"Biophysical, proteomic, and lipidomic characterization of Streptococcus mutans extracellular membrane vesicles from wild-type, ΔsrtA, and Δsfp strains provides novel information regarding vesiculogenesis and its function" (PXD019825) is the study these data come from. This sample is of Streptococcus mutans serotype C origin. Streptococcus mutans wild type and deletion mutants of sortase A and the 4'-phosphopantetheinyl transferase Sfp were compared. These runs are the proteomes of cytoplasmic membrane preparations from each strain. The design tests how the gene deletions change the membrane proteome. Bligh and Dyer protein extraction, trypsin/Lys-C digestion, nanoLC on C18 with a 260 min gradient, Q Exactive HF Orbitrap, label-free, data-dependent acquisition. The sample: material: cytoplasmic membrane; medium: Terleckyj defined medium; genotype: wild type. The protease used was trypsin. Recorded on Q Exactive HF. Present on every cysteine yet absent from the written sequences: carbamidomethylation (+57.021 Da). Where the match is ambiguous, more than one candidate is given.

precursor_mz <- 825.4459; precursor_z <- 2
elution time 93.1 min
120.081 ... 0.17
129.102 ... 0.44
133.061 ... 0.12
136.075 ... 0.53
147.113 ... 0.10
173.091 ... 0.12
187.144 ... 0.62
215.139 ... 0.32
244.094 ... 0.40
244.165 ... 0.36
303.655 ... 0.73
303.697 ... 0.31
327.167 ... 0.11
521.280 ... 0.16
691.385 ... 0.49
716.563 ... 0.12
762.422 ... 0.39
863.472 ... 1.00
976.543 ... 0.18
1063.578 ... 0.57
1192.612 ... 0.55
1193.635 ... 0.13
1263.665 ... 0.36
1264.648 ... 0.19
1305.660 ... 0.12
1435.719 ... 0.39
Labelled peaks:
mz,ion
120.08,Imm-F
173.09,internal-TA
187.14,a2
215.14,b2
521.28,y4
691.39,y6
762.42,y7
863.47,y8
976.54,y9
1063.58,y10
1192.61,y11
1263.67,y12
1435.72,y14
Ranked matches:
1) TITAAESLTAGLFQAR | confident
Mods: none
Elemental formula: C72H120N20O24
Precursor error: -0.7 ppm
Matched intensity: 59%
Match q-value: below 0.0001
Protein: Putative competence-damage inducible protein (cinA, Q8DRX2)
Organism: Streptococcus mutans
Measured neutral mass: 1648.877 Da
Stretches of unproven order: T1-I2, T3-A4, G11-L12, F13-R16